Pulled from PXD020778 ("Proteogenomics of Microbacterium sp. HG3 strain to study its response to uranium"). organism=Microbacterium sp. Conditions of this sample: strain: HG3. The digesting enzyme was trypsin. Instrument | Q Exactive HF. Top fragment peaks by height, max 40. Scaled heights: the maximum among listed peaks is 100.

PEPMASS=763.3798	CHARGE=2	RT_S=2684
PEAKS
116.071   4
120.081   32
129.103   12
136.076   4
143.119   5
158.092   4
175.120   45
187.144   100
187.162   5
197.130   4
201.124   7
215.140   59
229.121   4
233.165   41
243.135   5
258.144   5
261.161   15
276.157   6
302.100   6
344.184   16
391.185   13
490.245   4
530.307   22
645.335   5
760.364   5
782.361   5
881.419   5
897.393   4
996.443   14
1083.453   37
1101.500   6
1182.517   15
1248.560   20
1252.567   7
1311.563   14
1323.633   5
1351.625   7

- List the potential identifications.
  * FIFDSRDDNAAVR - 0.90

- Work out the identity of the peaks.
  120.08 imm(F) | 158.09 y1-NH3 | 175.12 y1 | 233.17 a2 | 261.16 b2 | 530.31 y5 | 645.34 y6 | 760.36 y7 | 881.42 b7 | 996.44 b8 | 1101.50 y10-NH3 | 1248.56 y11-NH3 | 1252.57 b11 | 1323.63 a12 | 1351.63 b12
Likely also present: TLEVGEDYEVDEK (2+, m/z 763.34): 215.14 b2 | 276.16 y2 | 344.18 b3 | 391.19 y3 | 782.36 y6 | 897.39 y7 | 1083.45 y9 | 1182.52 y10 | 1311.56 y11